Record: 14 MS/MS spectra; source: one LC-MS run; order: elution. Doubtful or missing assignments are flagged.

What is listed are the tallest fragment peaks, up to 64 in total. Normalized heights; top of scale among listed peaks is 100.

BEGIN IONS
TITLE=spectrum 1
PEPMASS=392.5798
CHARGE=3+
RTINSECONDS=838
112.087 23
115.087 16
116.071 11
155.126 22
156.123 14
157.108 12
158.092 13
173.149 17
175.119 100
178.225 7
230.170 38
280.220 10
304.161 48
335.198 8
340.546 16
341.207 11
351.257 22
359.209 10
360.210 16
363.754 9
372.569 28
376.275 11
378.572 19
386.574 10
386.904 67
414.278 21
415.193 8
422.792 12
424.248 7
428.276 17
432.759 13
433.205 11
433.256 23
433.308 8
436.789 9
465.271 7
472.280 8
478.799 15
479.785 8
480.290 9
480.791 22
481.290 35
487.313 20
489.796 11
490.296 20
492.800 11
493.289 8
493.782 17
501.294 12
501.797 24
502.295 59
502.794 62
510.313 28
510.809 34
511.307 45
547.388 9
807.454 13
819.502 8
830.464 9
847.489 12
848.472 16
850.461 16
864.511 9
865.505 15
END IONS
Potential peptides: unknown

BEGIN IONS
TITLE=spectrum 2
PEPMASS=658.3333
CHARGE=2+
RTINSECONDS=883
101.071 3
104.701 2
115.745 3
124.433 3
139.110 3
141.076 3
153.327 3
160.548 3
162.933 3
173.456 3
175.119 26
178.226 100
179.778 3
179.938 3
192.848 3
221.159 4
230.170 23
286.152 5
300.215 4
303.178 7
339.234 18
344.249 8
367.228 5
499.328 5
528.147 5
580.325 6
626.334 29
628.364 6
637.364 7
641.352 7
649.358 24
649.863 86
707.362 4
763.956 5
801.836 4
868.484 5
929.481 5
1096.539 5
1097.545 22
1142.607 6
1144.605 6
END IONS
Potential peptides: unidentified

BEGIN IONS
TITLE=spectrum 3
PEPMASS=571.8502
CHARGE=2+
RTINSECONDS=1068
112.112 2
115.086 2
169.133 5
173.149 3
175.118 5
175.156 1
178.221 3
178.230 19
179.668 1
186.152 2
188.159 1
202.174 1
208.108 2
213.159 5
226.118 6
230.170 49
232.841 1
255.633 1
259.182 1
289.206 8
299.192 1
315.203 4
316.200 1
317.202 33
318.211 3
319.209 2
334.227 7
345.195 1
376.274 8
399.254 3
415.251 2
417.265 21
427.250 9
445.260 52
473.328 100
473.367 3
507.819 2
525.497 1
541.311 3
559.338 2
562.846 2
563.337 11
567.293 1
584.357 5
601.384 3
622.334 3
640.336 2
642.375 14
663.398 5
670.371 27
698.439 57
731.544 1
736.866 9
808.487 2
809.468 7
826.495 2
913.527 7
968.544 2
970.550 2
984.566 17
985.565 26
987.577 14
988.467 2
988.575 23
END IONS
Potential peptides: no confident match

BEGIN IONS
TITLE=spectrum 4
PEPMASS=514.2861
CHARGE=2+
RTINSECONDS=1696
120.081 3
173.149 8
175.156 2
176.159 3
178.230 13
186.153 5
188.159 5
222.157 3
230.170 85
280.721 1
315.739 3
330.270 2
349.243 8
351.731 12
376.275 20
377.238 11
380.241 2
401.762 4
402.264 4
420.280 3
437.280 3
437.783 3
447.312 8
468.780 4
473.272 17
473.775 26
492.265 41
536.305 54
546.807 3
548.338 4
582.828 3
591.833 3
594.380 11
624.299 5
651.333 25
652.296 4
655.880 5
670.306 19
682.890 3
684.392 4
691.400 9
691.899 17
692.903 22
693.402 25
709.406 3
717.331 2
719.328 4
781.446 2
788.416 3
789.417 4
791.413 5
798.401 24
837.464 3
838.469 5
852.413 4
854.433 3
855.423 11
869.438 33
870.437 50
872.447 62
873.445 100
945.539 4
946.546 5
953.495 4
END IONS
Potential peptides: not identified

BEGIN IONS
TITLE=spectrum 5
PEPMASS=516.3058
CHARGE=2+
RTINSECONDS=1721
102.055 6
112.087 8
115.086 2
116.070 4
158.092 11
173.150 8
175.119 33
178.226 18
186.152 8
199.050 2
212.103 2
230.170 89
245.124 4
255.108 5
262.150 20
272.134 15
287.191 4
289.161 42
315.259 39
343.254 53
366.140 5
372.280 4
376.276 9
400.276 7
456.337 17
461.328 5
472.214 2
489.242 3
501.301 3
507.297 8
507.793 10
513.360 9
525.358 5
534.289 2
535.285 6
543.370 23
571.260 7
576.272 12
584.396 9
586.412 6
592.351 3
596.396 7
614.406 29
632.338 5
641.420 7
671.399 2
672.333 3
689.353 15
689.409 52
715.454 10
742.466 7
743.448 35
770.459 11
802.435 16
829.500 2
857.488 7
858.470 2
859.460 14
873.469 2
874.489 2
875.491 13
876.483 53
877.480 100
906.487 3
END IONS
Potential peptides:
- (tmt)-ILSAENR (0.80)
Ion assignments: [(102.06, "imm(E)"), (112.09, "imm(R-NH3)"), (158.09, "y1-NH3"), (175.12, "y1"), (230.17, "cleaved tag"), (245.12, "y4++"), (272.13, "y2-NH3"), (289.16, "y2"), (315.26, "a1"), (343.25, "b1"), (456.34, "b2"), (472.21, "y4-NH3"), (489.24, "y4"), (507.30, "precursor-H2O++"), (507.79, "precursor-NH3++"), (525.36, "b3-H2O"), (543.37, "b3"), (576.27, "y5"), (586.41, "a4"), (596.40, "b4-H2O"), (614.41, "b4"), (672.33, "y6-NH3"), (689.35, "y6"), (715.45, "a5"), (743.45, "b5"), (829.50, "a6"), (857.49, "b6")]

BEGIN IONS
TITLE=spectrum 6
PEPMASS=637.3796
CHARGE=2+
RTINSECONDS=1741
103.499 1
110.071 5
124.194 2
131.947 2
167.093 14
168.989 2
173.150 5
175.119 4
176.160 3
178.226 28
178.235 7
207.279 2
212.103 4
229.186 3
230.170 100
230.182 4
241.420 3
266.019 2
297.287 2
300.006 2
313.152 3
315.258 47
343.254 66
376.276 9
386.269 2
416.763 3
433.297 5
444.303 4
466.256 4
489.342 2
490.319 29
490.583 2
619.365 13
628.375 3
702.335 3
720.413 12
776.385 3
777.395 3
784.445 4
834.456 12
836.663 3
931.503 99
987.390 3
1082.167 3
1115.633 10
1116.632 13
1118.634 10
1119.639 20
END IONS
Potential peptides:
- (tmt)-LPNTEGGK(tmt) (0.98)
Ion assignments: [(212.10, "internal PN"), (230.17, "cleaved tag"), (313.15, "internal PNT"), (315.26, "a1"), (343.25, "b1"), (376.28, "y1"), (433.30, "y2"), (466.26, "y7++"), (490.32, "y3"), (619.37, "y4"), (628.38, "precursor-H2O++"), (720.41, "y5"), (784.45, "b5"), (834.46, "y6"), (931.50, "y7")]

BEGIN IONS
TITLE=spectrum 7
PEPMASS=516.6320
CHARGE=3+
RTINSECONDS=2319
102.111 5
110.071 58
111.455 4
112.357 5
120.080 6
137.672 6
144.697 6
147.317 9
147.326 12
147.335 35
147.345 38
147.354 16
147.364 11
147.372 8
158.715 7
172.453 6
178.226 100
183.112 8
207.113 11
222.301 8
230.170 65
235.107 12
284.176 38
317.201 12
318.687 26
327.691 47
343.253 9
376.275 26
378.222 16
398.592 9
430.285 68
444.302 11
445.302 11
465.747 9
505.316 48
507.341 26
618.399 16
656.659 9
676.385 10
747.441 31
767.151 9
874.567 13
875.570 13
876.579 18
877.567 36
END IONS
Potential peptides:
- (tmt)-SIHSFELEK(tmt) (0.98)
Ion assignments: [(110.07, "imm(H)"), (120.08, "imm(F)"), (207.11, "internal SF-CO"), (230.17, "cleaved tag"), (235.11, "internal SF"), (284.18, "b3++"), (317.20, "b1"), (318.69, "b4-H2O++"), (327.69, "b4++"), (376.28, "y1"), (430.29, "b2"), (465.75, "b6++"), (505.32, "y2"), (618.40, "y3"), (747.44, "y4")]

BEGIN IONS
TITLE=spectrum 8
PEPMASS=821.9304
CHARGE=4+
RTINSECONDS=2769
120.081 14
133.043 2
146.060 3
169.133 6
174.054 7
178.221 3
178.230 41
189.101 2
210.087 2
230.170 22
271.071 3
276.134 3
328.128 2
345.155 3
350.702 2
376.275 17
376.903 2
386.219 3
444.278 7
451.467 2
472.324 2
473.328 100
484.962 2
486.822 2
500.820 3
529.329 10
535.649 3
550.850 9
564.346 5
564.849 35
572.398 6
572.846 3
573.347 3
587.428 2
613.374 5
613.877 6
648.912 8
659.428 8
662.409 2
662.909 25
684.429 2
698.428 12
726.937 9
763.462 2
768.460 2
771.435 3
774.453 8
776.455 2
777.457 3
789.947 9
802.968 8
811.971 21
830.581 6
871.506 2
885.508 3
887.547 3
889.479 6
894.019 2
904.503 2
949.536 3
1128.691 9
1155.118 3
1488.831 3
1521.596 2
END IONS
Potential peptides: not identified

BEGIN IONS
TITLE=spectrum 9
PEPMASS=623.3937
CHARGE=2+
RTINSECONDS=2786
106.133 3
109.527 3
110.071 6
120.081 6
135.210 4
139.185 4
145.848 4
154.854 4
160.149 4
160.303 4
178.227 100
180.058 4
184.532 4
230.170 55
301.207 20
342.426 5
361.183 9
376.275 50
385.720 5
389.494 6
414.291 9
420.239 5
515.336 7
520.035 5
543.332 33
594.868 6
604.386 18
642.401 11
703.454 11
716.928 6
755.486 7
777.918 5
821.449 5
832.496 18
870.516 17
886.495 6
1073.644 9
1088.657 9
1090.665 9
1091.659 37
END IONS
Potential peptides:
- (tmt)-ALEVLDK(tmt) (0.90)
Ion assignments: [(230.17, "cleaved tag"), (301.21, "b1"), (376.28, "y1"), (414.29, "b2"), (515.34, "a3"), (543.33, "b3"), (604.39, "y3"), (642.40, "b4"), (703.45, "y4"), (755.49, "b5"), (832.50, "y5"), (870.52, "b6")]

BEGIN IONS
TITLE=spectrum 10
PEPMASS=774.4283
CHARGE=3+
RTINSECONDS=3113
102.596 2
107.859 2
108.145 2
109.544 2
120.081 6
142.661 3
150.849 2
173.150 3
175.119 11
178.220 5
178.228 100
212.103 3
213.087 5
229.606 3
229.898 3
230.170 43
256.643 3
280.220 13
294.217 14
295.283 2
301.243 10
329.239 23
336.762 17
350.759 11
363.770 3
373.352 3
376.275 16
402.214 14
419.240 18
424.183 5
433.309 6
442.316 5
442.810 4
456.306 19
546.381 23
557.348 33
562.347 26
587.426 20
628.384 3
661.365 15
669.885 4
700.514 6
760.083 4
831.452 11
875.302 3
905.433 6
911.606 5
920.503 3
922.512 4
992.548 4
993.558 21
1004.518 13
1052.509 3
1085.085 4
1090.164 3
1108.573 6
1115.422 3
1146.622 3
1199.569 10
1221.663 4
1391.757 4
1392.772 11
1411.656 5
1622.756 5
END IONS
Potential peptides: unknown
Seems to contain ions of: (tmt)-K(tmt)IPNPDFFEDLEPFR, charge 3, m/z 774.76; its peaks: y1 175.12, y3 419.24, y5 661.37, b2 700.51, y7 905.43, b4 911.61, y8 1052.51, y9 1199.57, y11 1411.66, y13 1622.76

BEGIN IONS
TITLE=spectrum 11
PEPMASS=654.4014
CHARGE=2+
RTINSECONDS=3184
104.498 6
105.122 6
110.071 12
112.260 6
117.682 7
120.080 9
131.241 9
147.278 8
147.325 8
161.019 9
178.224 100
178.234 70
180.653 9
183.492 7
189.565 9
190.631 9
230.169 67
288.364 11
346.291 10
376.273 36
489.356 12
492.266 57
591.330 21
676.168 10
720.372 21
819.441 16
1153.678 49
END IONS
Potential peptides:
- (tmt)-FDVEVLK(tmt) (0.85)
Ion assignments: [(120.08, "imm(F)"), (230.17, "cleaved tag"), (376.27, "y1"), (489.36, "y2"), (492.27, "b2"), (591.33, "b3"), (720.37, "b4"), (819.44, "b5")]

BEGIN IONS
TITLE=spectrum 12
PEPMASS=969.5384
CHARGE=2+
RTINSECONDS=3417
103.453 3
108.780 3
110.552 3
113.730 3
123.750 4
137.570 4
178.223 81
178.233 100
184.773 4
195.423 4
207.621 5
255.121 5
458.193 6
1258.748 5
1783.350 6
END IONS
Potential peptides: unknown

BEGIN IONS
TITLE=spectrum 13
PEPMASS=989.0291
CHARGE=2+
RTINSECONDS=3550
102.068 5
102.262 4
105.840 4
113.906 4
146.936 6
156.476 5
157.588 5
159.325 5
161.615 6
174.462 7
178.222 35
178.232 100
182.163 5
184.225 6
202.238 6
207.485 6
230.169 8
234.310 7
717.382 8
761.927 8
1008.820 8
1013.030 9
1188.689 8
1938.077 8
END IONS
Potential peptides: unassigned

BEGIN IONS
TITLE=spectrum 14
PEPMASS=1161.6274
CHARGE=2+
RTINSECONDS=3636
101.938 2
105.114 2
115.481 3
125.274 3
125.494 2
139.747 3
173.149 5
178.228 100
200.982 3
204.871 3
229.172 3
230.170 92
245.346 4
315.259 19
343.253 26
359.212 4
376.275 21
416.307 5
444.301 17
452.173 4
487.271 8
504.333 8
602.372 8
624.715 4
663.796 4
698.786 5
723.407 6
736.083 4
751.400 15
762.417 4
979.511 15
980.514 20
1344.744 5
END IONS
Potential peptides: none found

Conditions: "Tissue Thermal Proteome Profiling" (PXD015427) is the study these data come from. The sample originates from Rattus norvegicus. Thermal proteome profiling is applied to tissues from animals dosed with the histone deacetylase inhibitor panobinostat, and to whole blood, to map proteome-wide thermal stability and organ-specific target and off-target engagement. Samples heated across a temperature range are multiplexed with TMT10 labels, so each run holds several temperature points. The proteins had been digested by trypsin. Mass spectrometer Q Exactive, fragmentation HCD.